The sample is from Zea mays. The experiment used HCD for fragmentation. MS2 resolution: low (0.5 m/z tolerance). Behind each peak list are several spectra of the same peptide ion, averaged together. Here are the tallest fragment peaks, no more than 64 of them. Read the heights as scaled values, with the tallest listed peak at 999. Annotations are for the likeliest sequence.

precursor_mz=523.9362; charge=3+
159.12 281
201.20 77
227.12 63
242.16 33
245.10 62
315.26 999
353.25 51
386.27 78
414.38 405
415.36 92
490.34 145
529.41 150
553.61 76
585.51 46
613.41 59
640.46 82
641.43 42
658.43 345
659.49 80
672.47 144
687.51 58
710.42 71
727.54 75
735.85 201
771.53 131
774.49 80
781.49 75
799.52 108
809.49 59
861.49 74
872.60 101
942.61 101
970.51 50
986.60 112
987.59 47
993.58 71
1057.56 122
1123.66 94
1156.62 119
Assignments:
315.26 → y3
414.38 → y4
529.41 → y5
658.43 → y6
771.53 → y7
386.27 → y7 2+
872.60 → y8
986.60 → y9
1123.66 → y10
735.85 → y13 2+
799.52 → b7
1156.62 → b10
201.20 → y2-NH3
640.46 → y6-H2O
553.61 → y10-H2O 2+
781.49 → b7-H2O
159.12 → a2
415.36 → y4 M+1
659.49 → y6 M+1
987.59 → y9 M+1
Call: VSLM[+15.9949]HNTIEDVPAK
Confidence in the match: secure, 99%
Modified residues: oxidation on M4
Molecular formula: C67H112N18O23S
Monoisotopic mass: 1568.7868 Da
Order not shown by the fragments: S2-M4, P12-K14